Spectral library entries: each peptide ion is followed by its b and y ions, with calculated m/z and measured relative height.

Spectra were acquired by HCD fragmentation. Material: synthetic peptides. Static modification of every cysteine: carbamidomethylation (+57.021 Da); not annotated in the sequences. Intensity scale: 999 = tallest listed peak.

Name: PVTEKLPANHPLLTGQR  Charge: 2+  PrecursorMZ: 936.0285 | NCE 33
175.119 40 y1
197.128 130 b2
298.176 150 b3
360.199 50 y3
427.219 160 b4
461.247 50 y4
555.314 260 b5
574.331 30 y5
602.333 80 y11++
658.875 30 y12++
668.398 300 b6
687.415 20 y6
722.923 30 y13++
784.468 230 y7
787.444 20 y14++
837.968 40 y15++
921.526 80 y8
1035.569 40 y9
1087.589 30 b10
1106.607 50 y10
1203.659 999 y11
1316.743 170 y12
1444.838 40 y13
1573.881 10 y14
1674.929 10 y15

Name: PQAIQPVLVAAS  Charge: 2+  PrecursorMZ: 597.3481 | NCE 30
106.050 175 y1
177.087 270 y2
226.119 189 b2
248.124 94 y3
297.156 162 b3
347.193 54 y4
410.240 175 b4
538.298 594 b5
635.351 54 b6
656.398 67 y7
734.420 756 b7
847.504 999 b8
946.572 270 b9

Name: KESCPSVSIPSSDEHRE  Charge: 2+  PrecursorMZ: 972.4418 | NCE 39
258.145 170 b2
304.162 110 y2
345.177 100 b3
441.220 679 y3
478.707 20 y8++
505.208 110 b4
570.263 589 y4
685.290 50 y5
772.322 40 y6
788.361 30 b7
859.354 70 y7
875.393 40 b8
956.407 999 y8
1069.491 130 y9
1156.523 390 y10
1255.591 90 y11
1342.623 50 y12
1439.676 160 y13

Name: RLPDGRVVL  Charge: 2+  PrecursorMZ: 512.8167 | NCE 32
132.102 272 y1
231.170 106 y2
270.192 136 b2
348.201 333 b6++
378.224 76 y7++
397.735 106 b7++
447.269 197 b8++
482.272 818 b4
539.294 30 b5
543.361 999 y5
658.388 30 y6
755.441 439 y7
868.525 212 y8

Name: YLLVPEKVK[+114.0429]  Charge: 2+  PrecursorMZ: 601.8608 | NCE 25
261.156 20 y1
277.155 290 b2
357.711 90 y5++
360.224 20 y2
390.239 400 b3
407.245 10 y6++
488.319 20 y3
489.307 120 b4
617.362 10 y4
714.414 999 y5
715.403 190 b6
813.483 160 y6
926.567 160 y7
942.566 20 b8

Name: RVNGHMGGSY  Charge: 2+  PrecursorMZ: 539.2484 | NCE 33
182.081 250 y1
269.113 160 y2
282.654 629 b5++
348.174 200 b6++
370.220 50 b3
376.685 370 b7++
383.156 60 y4
405.195 470 b8++
427.241 120 b4
448.711 410 b9++
514.197 90 y5
564.300 999 b5
695.341 190 b6
752.362 110 b7
809.384 140 b8
896.416 60 b9

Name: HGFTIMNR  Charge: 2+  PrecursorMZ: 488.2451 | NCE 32
175.119 100 y1
195.088 420 b2
289.162 20 y2
342.156 80 b3
420.202 60 y3
443.204 30 b4
533.286 80 y4
556.288 40 b5
634.334 240 y5
687.328 20 b6
781.403 400 y6
801.371 20 b7
838.424 999 y7